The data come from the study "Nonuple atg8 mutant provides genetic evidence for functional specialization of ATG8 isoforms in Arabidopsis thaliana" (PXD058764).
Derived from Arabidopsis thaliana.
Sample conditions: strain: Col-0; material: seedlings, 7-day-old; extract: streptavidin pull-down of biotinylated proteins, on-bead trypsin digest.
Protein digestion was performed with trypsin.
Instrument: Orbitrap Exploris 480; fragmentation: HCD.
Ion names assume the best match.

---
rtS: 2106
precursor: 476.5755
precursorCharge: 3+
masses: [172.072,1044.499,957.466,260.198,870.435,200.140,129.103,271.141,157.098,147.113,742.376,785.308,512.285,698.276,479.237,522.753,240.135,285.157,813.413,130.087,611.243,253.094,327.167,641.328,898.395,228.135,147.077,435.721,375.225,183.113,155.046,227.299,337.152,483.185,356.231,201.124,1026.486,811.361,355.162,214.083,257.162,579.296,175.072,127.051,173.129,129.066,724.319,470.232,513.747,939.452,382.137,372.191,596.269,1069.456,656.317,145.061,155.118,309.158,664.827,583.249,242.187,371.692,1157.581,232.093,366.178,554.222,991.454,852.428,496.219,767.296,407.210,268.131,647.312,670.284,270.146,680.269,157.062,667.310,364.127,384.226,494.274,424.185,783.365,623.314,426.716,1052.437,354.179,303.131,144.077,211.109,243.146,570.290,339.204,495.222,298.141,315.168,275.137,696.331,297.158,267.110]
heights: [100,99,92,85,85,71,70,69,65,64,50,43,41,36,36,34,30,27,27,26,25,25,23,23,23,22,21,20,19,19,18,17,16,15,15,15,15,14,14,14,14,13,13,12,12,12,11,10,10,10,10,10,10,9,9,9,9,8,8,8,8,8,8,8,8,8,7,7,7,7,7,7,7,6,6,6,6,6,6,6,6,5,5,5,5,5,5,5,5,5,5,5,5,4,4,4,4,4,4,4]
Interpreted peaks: 147.113 y1; 260.198 y2; 375.225 y3; 512.285 y4; 641.328 y5; 742.376 y6; 371.692 y6++; 813.413 y7; 407.210 y7++; 870.435 y8; 435.721 y8++; 957.466 y9; 479.237 y9++; 1044.499 y10; 522.753 y10++; 1157.581 y11; 579.296 y11++; 664.827 y13++; 157.098 b2; 271.141 b3; 384.226 b4; 130.087 y1-NH3; 242.187 y2-H2O; 494.274 y4-H2O; 623.314 y5-H2O; 852.428 y8-H2O; 426.716 y8-H2O++; 939.452 y9-H2O; 470.232 y9-H2O++; 1026.486 y10-H2O; 513.747 y10-H2O++; 570.290 y11-H2O++; 656.317 y13-NH3++; 129.103 a2; 243.146 a3; 356.231 a4; 127.051 internal SG-H2O; 129.066 internal GA; 144.077 internal GN-CO; 145.061 internal SG; 147.077 internal SS-CO; 157.062 internal SS-H2O; 172.072 internal GN; 173.129 internal LS-CO; 175.072 internal SS; 183.113 internal LS-H2O; 200.140 internal NL-CO; 201.124 internal LS; 214.083 internal SSG-H2O; 228.135 internal NL; 232.093 internal SSG; 253.094 internal HD; 267.110 internal EH; 285.157 internal GNL; 297.158 internal NLS-H2O; 303.131 internal SSGA; 315.168 internal NLS; 364.127 internal EHD-H2O; 366.178 internal HDI; 372.191 internal GNLS; 382.137 internal EHD; 483.185 internal TEHD; 495.222 internal EHDI
What it could be:
1. VGNLSSGATEHDIK	confident, 99%
Mods: none
Chemical formula: C59H98N18O23
Monoisotopic mass: 1426.7052 Da
Precursor error: -0.4 ppm
Matched intensity: 78%
Precursor neutral mass: 1426.705 Da